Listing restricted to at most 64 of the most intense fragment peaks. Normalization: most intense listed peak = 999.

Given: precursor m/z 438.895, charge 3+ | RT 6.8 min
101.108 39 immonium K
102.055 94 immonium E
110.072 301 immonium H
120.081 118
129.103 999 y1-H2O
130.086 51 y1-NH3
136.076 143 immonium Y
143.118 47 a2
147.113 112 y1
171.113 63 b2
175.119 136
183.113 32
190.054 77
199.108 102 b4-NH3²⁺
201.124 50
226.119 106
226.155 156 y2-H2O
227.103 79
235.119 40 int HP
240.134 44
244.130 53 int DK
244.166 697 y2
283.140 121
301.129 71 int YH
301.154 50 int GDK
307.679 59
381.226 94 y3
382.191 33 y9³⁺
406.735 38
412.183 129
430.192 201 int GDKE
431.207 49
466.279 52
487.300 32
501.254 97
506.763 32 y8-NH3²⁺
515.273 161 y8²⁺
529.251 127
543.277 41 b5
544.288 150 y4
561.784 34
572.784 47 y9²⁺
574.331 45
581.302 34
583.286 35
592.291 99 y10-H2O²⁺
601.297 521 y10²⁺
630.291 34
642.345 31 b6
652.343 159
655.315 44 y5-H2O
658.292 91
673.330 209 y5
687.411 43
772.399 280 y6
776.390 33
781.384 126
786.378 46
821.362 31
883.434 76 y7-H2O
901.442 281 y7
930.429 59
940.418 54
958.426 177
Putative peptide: IGDKEVEYHPK
Estimated probability: 99%
Also possible: nothing close
PTMs: none; Monoisotopic mass: 1313.6616 Da; Matched intensity: 69%; Protein: Dynein axonemal heavy chain 17 (DNAH17, Q9UFH2); Species: Homo sapiens; Order not shown by the fragments: none

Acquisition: The sample material stems from Homo sapiens. Sample conditions: material: ejaculated spermatozoa. Digestion was done with trypsin. Spectra were acquired by HCD fragmentation.